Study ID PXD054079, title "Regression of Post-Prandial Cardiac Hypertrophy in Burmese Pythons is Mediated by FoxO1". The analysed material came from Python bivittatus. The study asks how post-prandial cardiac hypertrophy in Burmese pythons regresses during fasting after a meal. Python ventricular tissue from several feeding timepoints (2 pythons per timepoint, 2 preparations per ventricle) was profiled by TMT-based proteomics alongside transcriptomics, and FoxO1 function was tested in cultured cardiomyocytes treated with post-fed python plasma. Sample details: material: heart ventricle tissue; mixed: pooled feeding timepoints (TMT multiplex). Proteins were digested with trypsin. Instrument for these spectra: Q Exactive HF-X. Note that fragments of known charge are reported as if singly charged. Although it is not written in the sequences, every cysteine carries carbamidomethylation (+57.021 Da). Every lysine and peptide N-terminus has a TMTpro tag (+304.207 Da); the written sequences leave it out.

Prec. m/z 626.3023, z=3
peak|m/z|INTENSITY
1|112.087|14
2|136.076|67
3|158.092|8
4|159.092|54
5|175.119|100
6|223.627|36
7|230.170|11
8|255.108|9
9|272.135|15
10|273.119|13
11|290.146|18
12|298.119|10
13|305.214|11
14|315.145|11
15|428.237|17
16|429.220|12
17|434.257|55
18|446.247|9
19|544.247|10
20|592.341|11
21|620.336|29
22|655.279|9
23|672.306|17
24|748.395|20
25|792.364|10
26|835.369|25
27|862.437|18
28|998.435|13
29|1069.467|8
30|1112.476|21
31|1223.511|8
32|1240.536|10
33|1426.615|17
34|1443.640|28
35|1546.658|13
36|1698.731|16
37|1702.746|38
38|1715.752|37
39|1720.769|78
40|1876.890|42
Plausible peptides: {"EWQNYYQDRDR": "firm, 99%"}
Calculated monoisotopic mass: 1875.8825 Da
Mass error: +1.4 ppm
Bonds covered: 7 of 10
Organism: Python bivittatus
Stretches of unproven order: Y5-D8
Assignments: imm(R-NH3) 112.087, imm(Y) 136.076, y1-NH3 158.092, imm(W) 159.092, y1 175.119, y3 2+ 223.627, y2-H2O 272.135, y2-NH3 273.119, y2 290.146, tag ion 305.214, WQ internal 315.145, y3-H2O 428.237, y3-NH3 429.220, b1 434.257, y3 446.247, y4-NH3 544.247, a2 592.341, b2 620.336, y5-NH3 672.306, b3 748.395, y6-NH3 835.369, b4 862.437, y7-NH3 998.435, y8-NH3 1112.476, y9-NH3 1240.536, y10-NH3 1426.615, y10 1443.640, precursor 1876.890